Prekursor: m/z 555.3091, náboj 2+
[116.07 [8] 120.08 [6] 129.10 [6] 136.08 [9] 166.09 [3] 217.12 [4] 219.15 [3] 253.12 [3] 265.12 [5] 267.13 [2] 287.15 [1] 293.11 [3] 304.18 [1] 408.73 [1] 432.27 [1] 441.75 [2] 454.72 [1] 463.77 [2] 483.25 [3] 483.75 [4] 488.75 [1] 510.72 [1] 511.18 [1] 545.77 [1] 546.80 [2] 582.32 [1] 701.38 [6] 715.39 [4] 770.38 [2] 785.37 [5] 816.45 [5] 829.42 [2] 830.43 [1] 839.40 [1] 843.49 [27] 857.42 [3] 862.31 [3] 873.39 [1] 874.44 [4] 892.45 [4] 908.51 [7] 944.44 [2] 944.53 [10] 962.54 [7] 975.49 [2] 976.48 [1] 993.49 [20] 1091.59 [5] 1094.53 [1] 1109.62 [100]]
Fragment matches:
120.08 immonium F
166.09 y1
267.13 y2
287.15 b2-NH3
304.18 b2
432.27 b3
463.77 b8-H2O 2+
546.80 precursor-NH3 2+
715.39 b6
843.49 b7
944.53 b8
962.54 y8
1109.62 precursor
Candidates, best first:
1. FRKPGEKTF: high, 99%
Formula: C52H80N14O13
Precursor mass error: +0.6 ppm
Intensity explained: 55%
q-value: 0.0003
Source protein: Non-POU domain-containing octamer-binding protein (NONO, Q15233)
Observed mass: 1108.604 Da
Residues whose order the peaks leave open: P4-E6

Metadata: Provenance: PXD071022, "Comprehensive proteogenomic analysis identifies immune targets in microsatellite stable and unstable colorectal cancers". Organism(s): Homo sapiens. Sample conditions: material: primary tumor tissue (large intestine); clinical group: colorectal adenocarcinoma; extract: HLA class I peptides (W6/32 immunoprecipitation). A protease was not used on the sample before the peptides were measured. Measured on Orbitrap Ascend.